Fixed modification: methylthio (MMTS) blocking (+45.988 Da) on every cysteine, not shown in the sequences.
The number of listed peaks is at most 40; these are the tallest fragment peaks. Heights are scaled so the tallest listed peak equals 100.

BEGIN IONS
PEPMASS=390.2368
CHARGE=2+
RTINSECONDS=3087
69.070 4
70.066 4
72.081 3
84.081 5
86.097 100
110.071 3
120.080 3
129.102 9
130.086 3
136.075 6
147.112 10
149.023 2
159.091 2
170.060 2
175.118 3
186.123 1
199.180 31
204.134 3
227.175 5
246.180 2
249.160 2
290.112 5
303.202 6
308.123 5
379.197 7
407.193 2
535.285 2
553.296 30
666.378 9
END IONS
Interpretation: IIYSGVK (confident, 98%)
Chemical formula: C37H62N8O10
Monoisotopic mass: 778.4589 Da
Error: +0.2 ppm
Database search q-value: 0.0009
Species: Saccharomyces cerevisiae
Stretches of unproven order: Y3-S4
Identified fragments: 72.081 -> Imm-V, 84.081 -> Imm-K-NH3, 86.097 -> Imm-L/I, 129.102 -> y1-H2O, 130.086 -> y1-NH3, 136.075 -> Imm-Y, 147.112 -> y1, 199.180 -> a2, 227.175 -> b2, 246.180 -> y2, 290.112 -> int. YSG-H2O, 303.202 -> y3, 308.123 -> int. YSG, 407.193 -> int. YSGV, 535.285 -> y5-H2O, 553.296 -> y5, 666.378 -> y6

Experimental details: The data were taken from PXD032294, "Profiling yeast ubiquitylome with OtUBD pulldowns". Source species: Saccharomyces cerevisiae. The sample: material: whole cell lysate, affinity pulldown eluate; medium: YPD; time: mid-exponential phase. Proteins were digested with trypsin. Recorded on Q Exactive.